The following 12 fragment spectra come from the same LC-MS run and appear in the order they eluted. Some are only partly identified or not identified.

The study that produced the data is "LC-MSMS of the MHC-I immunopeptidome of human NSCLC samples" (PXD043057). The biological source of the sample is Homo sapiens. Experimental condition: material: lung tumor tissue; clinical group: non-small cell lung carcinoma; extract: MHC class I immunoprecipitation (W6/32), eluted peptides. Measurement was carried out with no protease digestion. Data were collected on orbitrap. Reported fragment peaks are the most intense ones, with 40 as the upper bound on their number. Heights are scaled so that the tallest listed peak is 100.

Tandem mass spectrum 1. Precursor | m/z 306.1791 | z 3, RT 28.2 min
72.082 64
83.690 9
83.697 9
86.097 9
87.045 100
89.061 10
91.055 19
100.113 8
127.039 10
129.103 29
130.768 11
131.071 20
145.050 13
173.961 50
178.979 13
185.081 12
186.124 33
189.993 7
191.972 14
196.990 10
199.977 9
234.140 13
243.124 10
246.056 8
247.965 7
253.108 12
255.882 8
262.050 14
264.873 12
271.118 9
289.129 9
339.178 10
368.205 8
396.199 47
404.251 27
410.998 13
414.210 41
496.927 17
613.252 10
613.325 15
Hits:
- ERAGVGKSL, more likely than not, 75%
Measured neutral mass: 915.515 Da
Ions assigned:
72.082 64 imm V
83.690 9 ?
83.697 9 ?
86.097 9 imm L/I
87.045 100 ?
89.061 10 ?
91.055 19 ?
100.113 8 ?
127.039 10 ?
129.103 29 ?
130.768 11 ?
131.071 20 ?
145.050 13 ?
173.961 50 ?
178.979 13 ?
185.081 12 ?
186.124 33 ?
189.993 7 ?
191.972 14 ?
196.990 10 ?
199.977 9 ?
234.140 13 ?
243.124 10 ?
246.056 8 ?
247.965 7 ?
253.108 12 ?
255.882 8 ?
262.050 14 ?
264.873 12 ?
271.118 9 ?
289.129 9 ?
339.178 10 b3-18
368.205 8 ?
396.199 47 b4-18
404.251 27 y4
410.998 13 ?
414.210 41 b4
496.927 17 ?
613.252 10 ?
613.325 15 ?

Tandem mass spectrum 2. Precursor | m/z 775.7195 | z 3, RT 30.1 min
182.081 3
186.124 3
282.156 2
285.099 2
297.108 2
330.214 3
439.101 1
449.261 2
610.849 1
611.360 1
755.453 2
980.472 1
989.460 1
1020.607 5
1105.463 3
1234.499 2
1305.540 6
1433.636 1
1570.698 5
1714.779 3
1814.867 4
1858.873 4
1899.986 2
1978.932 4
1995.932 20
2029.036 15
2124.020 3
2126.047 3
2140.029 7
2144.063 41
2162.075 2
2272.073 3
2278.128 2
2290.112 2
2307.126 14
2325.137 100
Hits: none found
Measured neutral mass: 2324.137 Da

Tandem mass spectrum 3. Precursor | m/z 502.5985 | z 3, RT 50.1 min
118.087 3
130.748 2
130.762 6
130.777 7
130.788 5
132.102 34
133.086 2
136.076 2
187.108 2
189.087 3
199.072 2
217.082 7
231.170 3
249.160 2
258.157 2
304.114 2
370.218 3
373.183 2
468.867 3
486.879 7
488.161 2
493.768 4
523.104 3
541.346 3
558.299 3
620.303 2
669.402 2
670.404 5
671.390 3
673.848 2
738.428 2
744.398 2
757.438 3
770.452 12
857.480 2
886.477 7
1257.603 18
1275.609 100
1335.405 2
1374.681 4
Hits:
- TRDGKLVSESSDVL, almost certain, 99%
Modifications: none
Precursor mass error: +0.2 ppm
Backbone bonds with an ion: 9 of 13
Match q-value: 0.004
Protein: Keratin, type II cytoskeletal 8 (KRT8, P05787)
Measured neutral mass: 1504.774 Da
Order not shown by the fragments: T1-R2, G4-K5, S10-D12
Ions assigned:
118.087 3 ?
130.748 2 ?
130.762 6 ?
130.777 7 ?
130.788 5 ?
132.102 34 y1
133.086 2 ?
136.076 2 ?
187.108 2 internal-VS
189.087 3 internal-SE-28
199.072 2 internal-SE-18
217.082 7 internal-SE
231.170 3 y2
249.160 2 ?
258.157 2 b2
304.114 2 internal-SES
370.218 3 ?
373.183 2 b3
468.867 3 ?
486.879 7 ?
488.161 2 ?
493.768 4 b9^2+
523.104 3 ?
541.346 3 ?
558.299 3 b5
620.303 2 ?
669.402 2 ?
670.404 5 ?
671.390 3 b6
673.848 2 ?
738.428 2 ?
744.398 2 ?
757.438 3 ?
770.452 12 b7
857.480 2 b8
886.477 7 ?
1257.603 18 b12-18
1275.609 100 b12
1335.405 2 ?
1374.681 4 b13

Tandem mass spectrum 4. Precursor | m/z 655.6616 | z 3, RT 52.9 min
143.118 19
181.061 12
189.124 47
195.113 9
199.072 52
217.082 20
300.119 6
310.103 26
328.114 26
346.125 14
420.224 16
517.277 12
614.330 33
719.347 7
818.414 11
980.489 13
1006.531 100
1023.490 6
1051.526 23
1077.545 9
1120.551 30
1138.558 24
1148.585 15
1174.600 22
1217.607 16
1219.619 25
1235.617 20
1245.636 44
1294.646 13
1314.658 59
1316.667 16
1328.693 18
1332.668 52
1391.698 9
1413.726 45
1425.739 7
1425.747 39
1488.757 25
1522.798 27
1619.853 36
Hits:
- [+42.0106]-SSEPPPPPQPPTHQASVGL, highly likely, 90%
Modifications: acetylation on the N-terminus
Precursor mass error: -0.5 ppm
Backbone bonds with an ion: 7 of 18
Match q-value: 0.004
Protein: Calcium-regulated heat-stable protein 1 (CARHSP1, Q9Y2V2)
Measured neutral mass: 1963.963 Da
Order not shown by the fragments: S1-S2, P7-Q9, P10-V17, G18-L19
Ions assigned:
143.118 19 ?
181.061 12 ?
189.124 47 y2
195.113 9 ?
199.072 52 b2-18
217.082 20 b2
300.119 6 ?
310.103 26 ?
328.114 26 b3-18
346.125 14 b3
420.224 16 internal-PPPQ
517.277 12 internal-PPPPQ
614.330 33 internal-PPPPPQ
719.347 7 ?
818.414 11 ?
980.489 13 ?
1006.531 100 y10
1023.490 6 ?
1051.526 23 ?
1077.545 9 ?
1120.551 30 ?
1138.558 24 ?
1148.585 15 ?
1174.600 22 ?
1217.607 16 ?
1219.619 25 ?
1235.617 20 ?
1245.636 44 ?
1294.646 13 ?
1314.658 59 ?
1316.667 16 ?
1328.693 18 y13
1332.668 52 ?
1391.698 9 ?
1413.726 45 ?
1425.739 7 ?
1425.747 39 y14
1488.757 25 ?
1522.798 27 y15
1619.853 36 y16

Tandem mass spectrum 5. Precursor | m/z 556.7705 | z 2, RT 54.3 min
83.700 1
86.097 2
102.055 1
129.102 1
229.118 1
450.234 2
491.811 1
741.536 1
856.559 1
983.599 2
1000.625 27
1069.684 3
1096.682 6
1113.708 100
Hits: none found
Measured neutral mass: 1111.526 Da

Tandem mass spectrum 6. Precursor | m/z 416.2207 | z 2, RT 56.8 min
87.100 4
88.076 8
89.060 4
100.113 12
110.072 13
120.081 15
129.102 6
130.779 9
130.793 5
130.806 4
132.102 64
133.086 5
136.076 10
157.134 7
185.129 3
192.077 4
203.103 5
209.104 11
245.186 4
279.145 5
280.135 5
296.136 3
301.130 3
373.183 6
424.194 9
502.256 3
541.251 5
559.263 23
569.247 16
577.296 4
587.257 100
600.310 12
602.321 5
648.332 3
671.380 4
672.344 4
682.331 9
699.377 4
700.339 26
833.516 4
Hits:
- AHSAGYIL, highly likely, 95%
Modifications: none
Precursor mass error: -2.2 ppm
Backbone bonds with an ion: 5 of 7
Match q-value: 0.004
Protein: Dual specificity protein phosphatase 4 (DUSP4, Q13115)
Measured neutral mass: 830.427 Da
Order not shown by the fragments: A1-H2, A4-G5
Ions assigned:
87.100 4 ?
88.076 8 ?
89.060 4 ?
100.113 12 ?
110.072 13 imm H
120.081 15 ?
129.102 6 ?
130.779 9 ?
130.793 5 ?
130.806 4 ?
132.102 64 y1
133.086 5 ?
136.076 10 imm Y
157.134 7 ?
185.129 3 ?
192.077 4 ?
203.103 5 ?
209.104 11 b2
245.186 4 y2
279.145 5 ?
280.135 5 ?
296.136 3 b3
301.130 3 ?
373.183 6 ?
424.194 9 b5
502.256 3 ?
541.251 5 ?
559.263 23 a6
569.247 16 b6-18
577.296 4 ?
587.257 100 b6
600.310 12 ?
602.321 5 ?
648.332 3 ?
671.380 4 ?
672.344 4 a7
682.331 9 b7-18
699.377 4 ?
700.339 26 b7
833.516 4 ?

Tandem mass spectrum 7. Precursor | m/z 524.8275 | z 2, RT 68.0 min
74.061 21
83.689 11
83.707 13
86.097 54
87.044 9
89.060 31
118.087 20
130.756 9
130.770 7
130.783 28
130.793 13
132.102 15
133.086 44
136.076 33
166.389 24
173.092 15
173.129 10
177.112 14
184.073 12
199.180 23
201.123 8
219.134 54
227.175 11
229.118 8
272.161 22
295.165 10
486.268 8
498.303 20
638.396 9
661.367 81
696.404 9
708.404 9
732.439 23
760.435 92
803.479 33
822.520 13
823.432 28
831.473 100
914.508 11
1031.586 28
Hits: no confident match
Measured neutral mass: 1047.640 Da

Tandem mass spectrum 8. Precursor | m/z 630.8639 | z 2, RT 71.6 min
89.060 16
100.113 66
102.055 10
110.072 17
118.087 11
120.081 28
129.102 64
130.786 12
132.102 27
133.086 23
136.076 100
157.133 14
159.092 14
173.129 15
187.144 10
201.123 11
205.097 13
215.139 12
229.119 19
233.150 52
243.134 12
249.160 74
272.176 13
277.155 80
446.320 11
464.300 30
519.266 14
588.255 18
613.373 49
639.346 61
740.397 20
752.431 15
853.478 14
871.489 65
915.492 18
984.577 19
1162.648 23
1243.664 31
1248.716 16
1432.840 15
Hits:
- YLLPKDQGITL, highly likely, 95%
Modifications: none
Precursor mass error: +0.6 ppm
Backbone bonds with an ion: 5 of 10
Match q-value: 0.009
Protein: Cyclin-D1-binding protein 1 (CCNDBP1, O95273)
Measured neutral mass: 1259.713 Da
Order not shown by the fragments: Y1-L2, P4-G8
Ions assigned:
89.060 16 ?
100.113 66 ?
102.055 10 ?
110.072 17 ?
118.087 11 ?
120.081 28 ?
129.102 64 ?
130.786 12 ?
132.102 27 y1
133.086 23 ?
136.076 100 imm Y
157.133 14 ?
159.092 14 ?
173.129 15 ?
187.144 10 ?
201.123 11 ?
205.097 13 ?
215.139 12 y2-18
229.119 19 ?
233.150 52 y2
243.134 12 ?
249.160 74 a2
272.176 13 ?
277.155 80 b2
446.320 11 ?
464.300 30 ?
519.266 14 ?
588.255 18 ?
613.373 49 ?
639.346 61 internal-PKDQGI
740.397 20 ?
752.431 15 ?
853.478 14 y8-18
871.489 65 y8
915.492 18 b8
984.577 19 y9
1162.648 23 ?
1243.664 31 ?
1248.716 16 ?
1432.840 15 ?

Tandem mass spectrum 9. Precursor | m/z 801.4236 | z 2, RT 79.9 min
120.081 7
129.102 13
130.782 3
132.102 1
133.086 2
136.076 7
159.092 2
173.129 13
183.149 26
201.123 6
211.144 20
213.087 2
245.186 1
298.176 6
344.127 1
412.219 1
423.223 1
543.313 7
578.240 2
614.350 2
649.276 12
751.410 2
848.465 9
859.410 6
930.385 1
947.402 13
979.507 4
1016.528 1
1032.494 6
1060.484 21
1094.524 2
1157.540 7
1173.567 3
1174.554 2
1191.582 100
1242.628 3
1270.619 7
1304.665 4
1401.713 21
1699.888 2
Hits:
- SIPLPDMPHAPSNIL, almost certain, 99%
Modifications: none
Precursor mass error: +2.7 ppm
Backbone bonds with an ion: 11 of 14
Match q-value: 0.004
Protein: WW domain-binding protein 11 (WBP11, Q9Y2W2)
Measured neutral mass: 1600.833 Da
Order not shown by the fragments: S1-I2, P11-N13
Ions assigned:
120.081 7 ?
129.102 13 ?
130.782 3 ?
132.102 1 y1
133.086 2 ?
136.076 7 ?
159.092 2 ?
173.129 13 a2
183.149 26 internal-IP-28
201.123 6 b2
211.144 20 internal-IP
213.087 2 internal-PD
245.186 1 y2
298.176 6 b3
344.127 1 internal-PDM
412.219 1 internal-PSNI
423.223 1 internal-PLPD
543.313 7 y5
578.240 2 internal-PDMPH
614.350 2 y6
649.276 12 internal-PDMPHA
751.410 2 y7
848.465 9 y8
859.410 6 ?
930.385 1 ?
947.402 13 ?
979.507 4 y9
1016.528 1 ?
1032.494 6 ?
1060.484 21 ?
1094.524 2 y10
1157.540 7 ?
1173.567 3 y11-18
1174.554 2 y11-17
1191.582 100 y11
1242.628 3 ?
1270.619 7 ?
1304.665 4 y12
1401.713 21 y13
1699.888 2 ?

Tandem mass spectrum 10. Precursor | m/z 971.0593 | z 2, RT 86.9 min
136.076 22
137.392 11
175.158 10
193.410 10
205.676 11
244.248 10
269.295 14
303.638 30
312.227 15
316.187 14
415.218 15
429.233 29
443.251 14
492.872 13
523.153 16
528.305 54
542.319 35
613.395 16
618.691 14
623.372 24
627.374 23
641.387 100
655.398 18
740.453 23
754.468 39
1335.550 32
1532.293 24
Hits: no peptide assigned
Measured neutral mass: 1940.104 Da

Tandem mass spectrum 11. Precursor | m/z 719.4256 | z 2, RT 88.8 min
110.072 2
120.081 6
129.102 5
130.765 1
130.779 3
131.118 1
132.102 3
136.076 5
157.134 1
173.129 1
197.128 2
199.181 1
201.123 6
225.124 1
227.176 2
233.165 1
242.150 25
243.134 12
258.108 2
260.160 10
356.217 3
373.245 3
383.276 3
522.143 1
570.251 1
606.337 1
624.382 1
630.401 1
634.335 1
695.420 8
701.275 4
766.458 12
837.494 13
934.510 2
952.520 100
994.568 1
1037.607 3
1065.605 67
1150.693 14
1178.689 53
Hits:
- RLLGPSAAADILQL, almost certain, 99%
Modifications: none
Precursor mass error: +1.1 ppm
Backbone bonds with an ion: 9 of 13
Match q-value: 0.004
Protein: E3 ubiquitin-protein ligase HUWE1 (HUWE1, Q7Z6Z7)
Measured neutral mass: 1436.837 Da
Order not shown by the fragments: R1-L3, G4-S6
Ions assigned:
110.072 2 ?
120.081 6 ?
129.102 5 ?
130.765 1 ?
130.779 3 ?
131.118 1 ?
132.102 3 y1
136.076 5 ?
157.134 1 ?
173.129 1 ?
197.128 2 ?
199.181 1 internal-LL-28
201.123 6 ?
225.124 1 ?
227.176 2 internal-LL
233.165 1 ?
242.150 25 y2-18
243.134 12 y2-17
258.108 2 internal-AAD
260.160 10 y2
356.217 3 y3-17
373.245 3 y3
383.276 3 b3
522.143 1 ?
570.251 1 ?
606.337 1 ?
624.382 1 b6
630.401 1 ?
634.335 1 ?
695.420 8 b7
701.275 4 ?
766.458 12 b8
837.494 13 b9
934.510 2 b10-18
952.520 100 b10
994.568 1 ?
1037.607 3 a11
1065.605 67 b11
1150.693 14 a12
1178.689 53 b12

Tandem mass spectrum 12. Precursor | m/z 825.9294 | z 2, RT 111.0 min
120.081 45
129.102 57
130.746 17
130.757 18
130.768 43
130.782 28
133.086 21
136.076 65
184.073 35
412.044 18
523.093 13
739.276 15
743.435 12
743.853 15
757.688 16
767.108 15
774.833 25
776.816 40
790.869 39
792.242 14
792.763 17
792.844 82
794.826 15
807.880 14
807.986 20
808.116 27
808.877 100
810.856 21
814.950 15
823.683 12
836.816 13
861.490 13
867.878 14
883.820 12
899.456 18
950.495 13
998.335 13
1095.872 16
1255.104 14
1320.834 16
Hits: none found
Measured neutral mass: 1649.844 Da